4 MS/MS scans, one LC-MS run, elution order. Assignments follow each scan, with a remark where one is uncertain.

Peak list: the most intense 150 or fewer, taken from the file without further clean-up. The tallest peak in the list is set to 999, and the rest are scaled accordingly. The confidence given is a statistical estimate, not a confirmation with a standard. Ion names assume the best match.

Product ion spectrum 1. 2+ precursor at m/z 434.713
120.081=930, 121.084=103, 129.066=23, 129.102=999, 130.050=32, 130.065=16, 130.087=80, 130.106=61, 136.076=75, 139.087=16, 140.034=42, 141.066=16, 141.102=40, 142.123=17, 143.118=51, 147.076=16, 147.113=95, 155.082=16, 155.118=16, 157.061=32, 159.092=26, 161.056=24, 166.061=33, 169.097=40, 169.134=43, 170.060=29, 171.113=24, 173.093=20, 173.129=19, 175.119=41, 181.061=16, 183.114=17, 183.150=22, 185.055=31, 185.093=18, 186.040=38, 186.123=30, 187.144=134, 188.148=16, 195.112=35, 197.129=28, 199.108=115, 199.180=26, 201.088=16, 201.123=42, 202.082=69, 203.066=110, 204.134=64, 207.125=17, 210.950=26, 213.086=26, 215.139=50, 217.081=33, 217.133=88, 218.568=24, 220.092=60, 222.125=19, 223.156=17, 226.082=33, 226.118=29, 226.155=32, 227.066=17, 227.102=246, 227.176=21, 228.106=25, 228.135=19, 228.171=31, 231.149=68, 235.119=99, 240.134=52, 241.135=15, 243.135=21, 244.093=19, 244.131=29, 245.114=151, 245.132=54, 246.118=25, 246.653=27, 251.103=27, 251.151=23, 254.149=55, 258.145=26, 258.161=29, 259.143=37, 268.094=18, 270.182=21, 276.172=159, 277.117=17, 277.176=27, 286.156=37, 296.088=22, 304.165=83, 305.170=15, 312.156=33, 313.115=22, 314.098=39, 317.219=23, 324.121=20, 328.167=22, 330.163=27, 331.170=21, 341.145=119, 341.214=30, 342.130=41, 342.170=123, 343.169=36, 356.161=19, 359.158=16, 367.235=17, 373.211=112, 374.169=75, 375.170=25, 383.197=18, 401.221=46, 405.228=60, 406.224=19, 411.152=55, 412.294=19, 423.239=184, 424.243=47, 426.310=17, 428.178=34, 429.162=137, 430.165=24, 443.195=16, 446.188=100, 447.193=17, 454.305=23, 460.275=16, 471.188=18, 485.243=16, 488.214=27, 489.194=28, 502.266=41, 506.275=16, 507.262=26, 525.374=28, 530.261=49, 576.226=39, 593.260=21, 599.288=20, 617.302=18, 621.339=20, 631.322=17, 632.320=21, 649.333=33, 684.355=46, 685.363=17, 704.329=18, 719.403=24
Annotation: 120.08 is Imm-F, 121.08 is Imm-F iso1, 202.08 is y2-H2O, 203.07 is y2-NH3, 220.09 is y2, 258.16 is b2-H2O, 259.14 is b2-NH3, 276.17 is b2, 277.18 is b2 iso1, 341.15 is internal PEN, 356.16 is internal FPE-H2O, 374.17 is internal FPE, 375.17 is internal FPE iso1, 405.23 is b3-H2O, 423.24 is b3, 424.24 is b3 iso1, 428.18 is y4-H2O, 429.16 is y4-NH3, 430.17 is y4-NH3 iso1, 446.19 is y4, 447.19 is y4 iso1, 488.21 is internal FPEN, 502.27 is internal KFPE, 576.23 is y5-NH3, 593.26 is y5, 621.34 is a5, 631.32 is b5-H2O, 649.33 is b5, 704.33 is y6-NH3
Suggested sequence: FKFPENS
Chance of being right: 65%

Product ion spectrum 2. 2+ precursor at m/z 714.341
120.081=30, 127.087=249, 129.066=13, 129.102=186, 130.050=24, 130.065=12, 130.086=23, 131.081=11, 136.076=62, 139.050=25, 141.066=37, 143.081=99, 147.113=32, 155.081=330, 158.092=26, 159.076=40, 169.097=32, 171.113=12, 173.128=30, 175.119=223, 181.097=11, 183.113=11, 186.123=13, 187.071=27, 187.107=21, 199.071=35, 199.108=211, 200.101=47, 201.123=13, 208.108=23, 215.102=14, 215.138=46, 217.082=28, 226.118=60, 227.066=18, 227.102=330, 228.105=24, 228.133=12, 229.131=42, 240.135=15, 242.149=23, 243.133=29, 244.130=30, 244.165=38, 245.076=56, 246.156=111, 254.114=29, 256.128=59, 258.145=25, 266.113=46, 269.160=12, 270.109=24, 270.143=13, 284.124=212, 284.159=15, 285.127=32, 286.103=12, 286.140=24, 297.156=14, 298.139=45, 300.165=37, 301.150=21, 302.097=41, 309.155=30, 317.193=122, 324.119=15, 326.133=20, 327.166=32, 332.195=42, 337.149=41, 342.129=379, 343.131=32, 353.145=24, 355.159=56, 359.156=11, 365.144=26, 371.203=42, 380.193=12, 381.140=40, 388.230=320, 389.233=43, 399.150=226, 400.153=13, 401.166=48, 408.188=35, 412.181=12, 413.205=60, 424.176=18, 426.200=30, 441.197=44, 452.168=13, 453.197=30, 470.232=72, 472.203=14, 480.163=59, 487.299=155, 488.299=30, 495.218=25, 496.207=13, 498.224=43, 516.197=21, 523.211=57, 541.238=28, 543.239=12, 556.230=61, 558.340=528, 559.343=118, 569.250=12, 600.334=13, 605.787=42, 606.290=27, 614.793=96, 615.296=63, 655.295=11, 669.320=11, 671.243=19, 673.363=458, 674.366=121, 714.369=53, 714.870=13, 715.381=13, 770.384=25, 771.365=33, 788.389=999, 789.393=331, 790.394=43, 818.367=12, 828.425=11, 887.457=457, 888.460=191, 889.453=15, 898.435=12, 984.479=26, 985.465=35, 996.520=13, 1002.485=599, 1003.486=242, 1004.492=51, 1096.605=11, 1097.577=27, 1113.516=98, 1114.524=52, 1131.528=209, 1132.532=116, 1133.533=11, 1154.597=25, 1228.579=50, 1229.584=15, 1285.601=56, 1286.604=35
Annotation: 127.09 is internal GP-CO, 129.07 is internal AG, 143.08 is b2, 155.08 is internal GP, 158.09 is y1-NH3, 159.08 is internal DA-CO, 171.11 is internal AV, 175.12 is y1, 187.07 is internal DA, 187.11 is internal DV-CO, 199.11 is internal PE-CO, 200.10 is b3, 215.10 is internal DV, 217.08 is internal ED-CO, 226.12 is internal AGP, 227.07 is internal ED-H2O, 227.10 is internal PE, 228.11 is internal PE iso1, 229.13 is y2-NH3, 242.15 is internal AVA, 245.08 is internal ED, 246.16 is y2, 266.11 is internal GPE-H2O, 269.16 is a4, 284.12 is internal GPE, 285.13 is internal GPE iso1, 286.14 is internal DAV, 297.16 is b4, 300.17 is y3-NH3, 302.10 is internal DDA, 317.19 is y3, 324.12 is internal PED-H2O, 342.13 is internal PED, 343.13 is internal PED iso1, 355.16 is internal AGPE, 371.20 is y4-NH3, 388.23 is y4, 389.23 is y4 iso1, 399.15 is internal GPED, 400.15 is internal GPED iso1, 401.17 is internal VDDA, 408.19 is b5-H2O, 426.20 is b5, 441.20 is internal PEDV, 487.30 is y5, 488.30 is y5 iso1, 523.21 is b6-H2O, 558.34 is y6, 559.34 is y6 iso1, 605.79 is y12-H2O++, 606.29 is y12-H2O++ iso1, 614.79 is y12++, 615.30 is y12++ iso1, 673.36 is y7, 674.37 is y7 iso1, 770.38 is y8-H2O, 771.37 is y8-NH3, 788.39 is y8, 789.39 is y8 iso1, 790.39 is y8 iso2, 887.46 is y9, 888.46 is y9 iso1, 984.48 is y10-H2O, 985.47 is y10-NH3, 1002.49 is y10, 1003.49 is y10 iso1, 1004.49 is y10 iso2, 1113.52 is y11-H2O, 1114.52 is y11-H2O iso1, 1131.53 is y11, 1132.53 is y11 iso1, 1133.53 is y11 iso2, 1228.58 is y12, 1229.58 is y12 iso1, 1285.60 is y13, 1286.60 is y13 iso1
Suggested sequence: AAGPEDVDDAVAAAR
Chance of being right: 99%

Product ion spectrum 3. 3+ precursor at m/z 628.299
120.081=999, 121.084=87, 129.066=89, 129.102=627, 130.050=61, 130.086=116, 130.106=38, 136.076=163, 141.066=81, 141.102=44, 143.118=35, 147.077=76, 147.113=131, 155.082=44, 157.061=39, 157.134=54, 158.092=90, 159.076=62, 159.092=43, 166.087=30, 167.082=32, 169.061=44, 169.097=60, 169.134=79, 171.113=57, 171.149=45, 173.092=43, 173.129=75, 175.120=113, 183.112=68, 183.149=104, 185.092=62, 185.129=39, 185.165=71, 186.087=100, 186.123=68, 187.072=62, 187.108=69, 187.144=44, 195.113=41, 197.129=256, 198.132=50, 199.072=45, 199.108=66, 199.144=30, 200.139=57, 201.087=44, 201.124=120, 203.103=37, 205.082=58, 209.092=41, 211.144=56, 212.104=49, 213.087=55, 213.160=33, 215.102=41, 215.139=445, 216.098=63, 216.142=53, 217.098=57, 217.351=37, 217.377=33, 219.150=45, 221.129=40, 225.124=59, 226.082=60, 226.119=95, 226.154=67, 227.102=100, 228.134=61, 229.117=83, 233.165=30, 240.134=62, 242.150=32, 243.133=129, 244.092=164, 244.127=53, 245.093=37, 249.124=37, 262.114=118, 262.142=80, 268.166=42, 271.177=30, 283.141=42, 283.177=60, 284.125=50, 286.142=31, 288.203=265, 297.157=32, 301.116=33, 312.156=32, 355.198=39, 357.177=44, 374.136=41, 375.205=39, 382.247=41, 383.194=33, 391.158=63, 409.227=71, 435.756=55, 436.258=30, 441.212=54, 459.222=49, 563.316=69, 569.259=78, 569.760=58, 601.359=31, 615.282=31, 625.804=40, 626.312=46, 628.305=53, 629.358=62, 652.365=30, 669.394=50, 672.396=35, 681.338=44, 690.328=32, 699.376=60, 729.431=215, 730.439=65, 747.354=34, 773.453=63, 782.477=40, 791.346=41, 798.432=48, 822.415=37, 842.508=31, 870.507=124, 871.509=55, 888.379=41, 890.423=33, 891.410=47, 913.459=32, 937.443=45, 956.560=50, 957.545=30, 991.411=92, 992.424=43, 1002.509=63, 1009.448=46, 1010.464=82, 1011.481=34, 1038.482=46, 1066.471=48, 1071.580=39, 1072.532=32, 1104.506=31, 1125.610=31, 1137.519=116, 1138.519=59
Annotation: 120.08 is Imm-F, 121.08 is Imm-F iso1, 129.10 is y1-H2O, 130.09 is y1-NH3, 130.11 is y1-H2O iso1, 147.11 is y1, 215.14 is a2, 216.14 is a2 iso1, 225.12 is b2-H2O, 243.13 is b2, 244.13 is y2-H2O, 262.14 is y2, 357.18 is internal NEI, 375.21 is internal LFN, 569.26 is y9++, 569.76 is y9++ iso1, 615.28 is b5-H2O, 625.80 is y10++, 626.31 is y10++ iso1, 690.33 is y11++, 747.35 is y12++, 822.42 is y6, 937.44 is y7, 1066.47 is y8, 1137.52 is y9, 1138.52 is y9 iso1
Suggested sequence: ELFNEIAEDREQFDK
Chance of being right: 95%

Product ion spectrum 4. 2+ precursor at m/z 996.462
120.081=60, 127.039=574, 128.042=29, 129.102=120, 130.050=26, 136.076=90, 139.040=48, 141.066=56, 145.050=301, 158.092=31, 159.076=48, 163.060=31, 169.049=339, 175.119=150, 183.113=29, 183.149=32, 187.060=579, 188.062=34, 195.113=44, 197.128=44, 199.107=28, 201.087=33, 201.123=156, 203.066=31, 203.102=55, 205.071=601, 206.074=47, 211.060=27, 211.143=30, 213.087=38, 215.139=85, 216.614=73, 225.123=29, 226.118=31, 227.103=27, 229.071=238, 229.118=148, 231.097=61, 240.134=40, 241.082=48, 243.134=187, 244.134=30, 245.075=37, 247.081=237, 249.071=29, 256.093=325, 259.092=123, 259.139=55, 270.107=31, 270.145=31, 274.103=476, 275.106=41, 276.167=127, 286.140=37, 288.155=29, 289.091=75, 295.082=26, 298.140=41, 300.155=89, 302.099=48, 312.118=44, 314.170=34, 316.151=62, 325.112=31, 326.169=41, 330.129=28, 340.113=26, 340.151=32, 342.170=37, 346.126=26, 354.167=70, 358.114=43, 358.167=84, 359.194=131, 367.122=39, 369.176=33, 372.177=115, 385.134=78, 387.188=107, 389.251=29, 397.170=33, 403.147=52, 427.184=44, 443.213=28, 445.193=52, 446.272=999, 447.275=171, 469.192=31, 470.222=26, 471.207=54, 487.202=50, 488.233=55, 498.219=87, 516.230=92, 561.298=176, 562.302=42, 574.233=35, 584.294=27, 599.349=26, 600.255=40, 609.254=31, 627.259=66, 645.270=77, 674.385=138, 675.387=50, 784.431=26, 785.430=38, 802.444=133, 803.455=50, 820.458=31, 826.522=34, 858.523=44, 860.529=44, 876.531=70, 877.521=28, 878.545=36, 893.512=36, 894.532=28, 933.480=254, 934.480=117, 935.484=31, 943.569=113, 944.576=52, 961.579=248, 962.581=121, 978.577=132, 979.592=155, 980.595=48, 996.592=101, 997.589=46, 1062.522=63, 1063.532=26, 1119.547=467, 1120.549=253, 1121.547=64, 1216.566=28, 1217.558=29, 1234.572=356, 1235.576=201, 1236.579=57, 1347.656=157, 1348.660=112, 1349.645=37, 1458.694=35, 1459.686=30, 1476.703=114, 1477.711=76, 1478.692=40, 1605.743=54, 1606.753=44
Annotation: 141.07 is b2-H2O, 158.09 is y1-NH3, 159.08 is b2, 175.12 is y1, 256.09 is b3-H2O, 259.14 is y2-NH3, 274.10 is b3, 275.11 is b3 iso1, 276.17 is y2, 286.14 is internal LDG, 298.14 is internal SDL-H2O, 302.10 is internal DGE, 316.15 is internal SDL, 354.17 is internal LEE-H2O, 359.19 is a4, 369.18 is b4-H2O, 372.18 is internal LEE, 387.19 is b4, 389.25 is y3, 445.19 is internal SDLE, 446.27 is y4, 447.28 is y4 iso1, 487.20 is internal DLEE, 488.23 is a5, 498.22 is b5-H2O, 516.23 is b5, 561.30 is y5, 562.30 is y5 iso1, 627.26 is b6-H2O, 645.27 is b6, 674.39 is y6, 675.39 is y6 iso1, 784.43 is y7-H2O, 802.44 is y7, 933.48 is y8, 934.48 is y8 iso1, 935.48 is y8 iso2, 1062.52 is y9, 1063.53 is y9 iso1, 1119.55 is y10, 1120.55 is y10 iso1, 1121.55 is y10 iso2, 1216.57 is y11-H2O, 1234.57 is y11, 1235.58 is y11 iso1, 1236.58 is y11 iso2, 1347.66 is y12, 1348.66 is y12 iso1, 1458.69 is y13-H2O, 1459.69 is y13-H2O iso1, 1476.70 is y13, 1477.71 is y13 iso1, 1605.74 is y14, 1606.75 is y14 iso1
Suggested sequence: ASDLEELDGEMQLDGLTR
Chance of being right: 99%

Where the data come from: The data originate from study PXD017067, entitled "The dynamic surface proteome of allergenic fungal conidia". Live conidia washed in ammonium bicarbonate, shaved with trypsin for 5 min, filtered and dried; secreted proteins purified by C4 SPE and digested. Nano-RSLC C18 reversed-phase, Q Exactive Plus/HF, positive mode, Top10 DDA with HCD. Sample conditions: organism: Alternaria alternata; material: resting conidia. Proteins were subjected to digestion with trypsin.